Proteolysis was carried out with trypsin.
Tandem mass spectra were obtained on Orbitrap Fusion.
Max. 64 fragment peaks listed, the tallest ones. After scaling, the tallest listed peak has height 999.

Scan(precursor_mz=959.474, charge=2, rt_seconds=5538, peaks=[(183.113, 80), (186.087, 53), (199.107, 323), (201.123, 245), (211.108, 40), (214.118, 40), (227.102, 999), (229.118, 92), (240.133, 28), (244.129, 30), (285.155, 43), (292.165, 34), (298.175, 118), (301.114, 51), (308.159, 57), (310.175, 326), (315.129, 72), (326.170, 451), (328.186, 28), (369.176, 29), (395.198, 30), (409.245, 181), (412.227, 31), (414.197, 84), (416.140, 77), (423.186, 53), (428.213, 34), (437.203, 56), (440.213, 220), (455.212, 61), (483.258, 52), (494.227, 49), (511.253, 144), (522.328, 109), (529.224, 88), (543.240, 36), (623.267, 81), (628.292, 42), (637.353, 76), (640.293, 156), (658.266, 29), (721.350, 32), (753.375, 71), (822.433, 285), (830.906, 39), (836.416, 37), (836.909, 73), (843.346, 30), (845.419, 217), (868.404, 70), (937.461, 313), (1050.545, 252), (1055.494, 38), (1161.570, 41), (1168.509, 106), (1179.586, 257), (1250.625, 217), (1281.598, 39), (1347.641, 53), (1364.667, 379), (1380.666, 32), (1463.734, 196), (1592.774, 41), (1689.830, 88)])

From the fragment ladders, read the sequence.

Precursor: m/z 959.474; charge: 2+; neutral mass: 1916.933 Da.

Here is the y series, read from the C-terminus and starting from water plus a proton (19.018):
y2 310.175: +291.157 = a gap, perhaps K + Y
y3 409.245: +99.070 = V
y4 522.328: +113.083 = L/I
y5 637.353: +115.025 = D
y7 822.433: +185.080 = a gap, perhaps A + N, or G + Q
y8 937.461: +115.028 = D
y9 1050.545: +113.084 = L/I
y10 1179.586: +129.041 = E
y11 1250.625: +71.039 = A
y12 1364.667: +114.042 = N
y13 1463.734: +99.067 = V
y14 1592.774: +129.040 = E
y15 1689.830: +97.056 = P
Last y ion to MH+: 228.11 = a gap, perhaps D + L/I, or E + V, or M + P

The b series is read from the N-terminus and starts from a proton (1.007):
b2 229.118: +228.111 = a gap, perhaps D + L/I, or E + V, or M + P
b3 326.170: +97.052 = P
b4 455.212: +129.042 = E
b(n) 868.404: +413.192 = a stretch of undetermined residues
b(n) 1281.598: +413.194 = a stretch of undetermined residues

These steps get as far as [228.111]PEVNAELD[185.080]DLV[291.157], leaving the gaps open. Each L may be isoleucine.

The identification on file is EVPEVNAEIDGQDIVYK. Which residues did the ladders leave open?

The gap of 228.111 is EV, calculated 228.111.
The gap of 185.080 is GQ, calculated 185.080.
The gap of 291.157 is YK, calculated 291.158.
Total: 1916.937 Da calculated, 1916.933 Da from the precursor.

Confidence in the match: 0.99
Annotation: 186.09 internal NA, 199.11 internal PE-CO, 201.12 a2, 211.11 b2-H2O, 214.12 internal VN, 227.10 internal PE, 229.12 b2, 285.16 internal VNA, 292.17 y2-H2O, 298.18 a3, 301.11 internal DGQ, 308.16 b3-H2O, 310.18 y2, 315.13 internal NAE, 326.17 b3, 328.19 internal DIV, 409.25 y3, 414.20 internal EVNA, 416.14 internal DGQD, 428.21 internal NAEI, 437.20 b4-H2O, 440.21 internal PEVN, 455.21 b4, 511.25 internal PEVNA, 522.33 y4, 637.35 y5, 640.29 internal PEVNAE, 721.35 b7-H2O, 822.43 y7, 836.42 y15-H2O 2+, 836.91 y15-NH3 2+, 845.42 y15 2+, 868.40 b8, 937.46 y8, 1050.55 y9, 1161.57 y10-H2O, 1179.59 y10, 1250.63 y11, 1281.60 b12, 1347.64 y12-NH3, 1364.67 y12, 1463.73 y13, 1592.77 y14, 1689.83 y15